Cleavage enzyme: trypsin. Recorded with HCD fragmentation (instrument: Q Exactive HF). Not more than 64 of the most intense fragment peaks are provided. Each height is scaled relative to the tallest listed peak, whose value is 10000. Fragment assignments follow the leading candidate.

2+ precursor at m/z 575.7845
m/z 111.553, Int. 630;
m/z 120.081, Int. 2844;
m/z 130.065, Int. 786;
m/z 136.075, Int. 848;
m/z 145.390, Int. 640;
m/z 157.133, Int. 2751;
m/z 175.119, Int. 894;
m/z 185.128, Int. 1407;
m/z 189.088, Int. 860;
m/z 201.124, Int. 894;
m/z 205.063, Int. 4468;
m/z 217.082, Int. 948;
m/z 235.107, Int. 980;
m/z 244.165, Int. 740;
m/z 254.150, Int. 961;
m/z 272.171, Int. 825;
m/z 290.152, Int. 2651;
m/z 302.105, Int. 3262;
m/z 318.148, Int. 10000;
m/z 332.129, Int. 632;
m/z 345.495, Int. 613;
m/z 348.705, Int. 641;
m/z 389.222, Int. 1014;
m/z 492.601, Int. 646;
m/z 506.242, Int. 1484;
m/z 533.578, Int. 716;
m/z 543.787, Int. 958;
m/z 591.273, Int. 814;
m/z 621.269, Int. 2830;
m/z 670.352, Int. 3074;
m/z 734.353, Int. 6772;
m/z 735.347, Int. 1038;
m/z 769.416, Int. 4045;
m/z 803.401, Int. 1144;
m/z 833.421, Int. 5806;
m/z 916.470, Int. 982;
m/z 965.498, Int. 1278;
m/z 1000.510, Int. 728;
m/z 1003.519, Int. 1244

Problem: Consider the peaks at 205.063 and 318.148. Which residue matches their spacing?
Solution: Between the peaks lies a gap of 113.085, matching leucine or isoleucine (L/I), for which the residue mass is 113.084.

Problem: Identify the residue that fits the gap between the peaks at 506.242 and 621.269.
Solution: The difference is 115.027, which corresponds to aspartate (D), residue mass 115.027.

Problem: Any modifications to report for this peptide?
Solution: Yes, it is modified: oxidation on M1 and oxidation on M7.

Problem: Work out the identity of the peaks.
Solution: 175.119 = y1 +R | 272.171 = y2 +P | 506.242 = y4 +M[Oxidation]S | 621.269 = y5 +D | 734.353 = y6 +L | 833.421 = y7 +V | 1003.519 = y9 +GL | 205.063 = b2 +M[Oxidation]G | 318.148 = b3 +L | 670.352 = y6-CH4SO | 769.416 = y7-CH4SO | 254.150 = b3-CH4SO | 290.152 = a3 | 543.787 = parent-CH4SO^2 | 332.129 = internal M[Oxidation]SP

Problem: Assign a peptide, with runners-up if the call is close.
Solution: M[Oxidation]GLVLDM[Oxidation]SPR
P(correct): 99%

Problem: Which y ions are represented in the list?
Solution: y1, y2, y4, y5, y6, y7 and y9.